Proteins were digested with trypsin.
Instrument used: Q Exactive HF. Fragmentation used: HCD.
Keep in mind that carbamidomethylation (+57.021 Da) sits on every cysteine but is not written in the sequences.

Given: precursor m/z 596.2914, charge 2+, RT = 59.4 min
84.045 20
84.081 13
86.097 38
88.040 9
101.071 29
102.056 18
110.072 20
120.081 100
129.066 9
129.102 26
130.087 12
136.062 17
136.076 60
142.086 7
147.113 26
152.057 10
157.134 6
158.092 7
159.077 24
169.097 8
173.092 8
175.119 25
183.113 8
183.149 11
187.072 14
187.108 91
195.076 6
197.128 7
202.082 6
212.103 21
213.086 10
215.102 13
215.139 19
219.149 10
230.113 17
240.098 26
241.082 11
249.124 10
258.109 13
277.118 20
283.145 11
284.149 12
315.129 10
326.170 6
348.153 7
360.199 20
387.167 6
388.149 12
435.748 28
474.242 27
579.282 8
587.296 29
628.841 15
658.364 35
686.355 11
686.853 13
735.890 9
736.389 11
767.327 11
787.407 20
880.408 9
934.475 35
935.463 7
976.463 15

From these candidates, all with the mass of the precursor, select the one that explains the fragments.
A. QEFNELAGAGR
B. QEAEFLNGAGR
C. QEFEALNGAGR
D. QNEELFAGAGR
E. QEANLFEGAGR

C fits best. Totals of matched b and y ions: 5 for A, 5 for B, 7 for C, 2 for D and 4 for E.

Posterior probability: 0.99
Fragment annotation: imm. E-H2O at 84.05 | imm. L/I at 86.10 | a1 at 101.07 | imm. E at 102.06 | imm. F at 120.08 | y1-NH3 at 158.09 | y1 at 175.12 | a2 at 230.11 | b2-H2O at 240.10 | b2-NH3 at 241.08 | b2 at 258.11 | FEA internal at 348.15 | y4 at 360.20 | b3-H2O at 387.17 | b3-NH3 at 388.15 | y5 at 474.24 | y7 at 658.36 | y8 at 787.41 | y9 at 934.48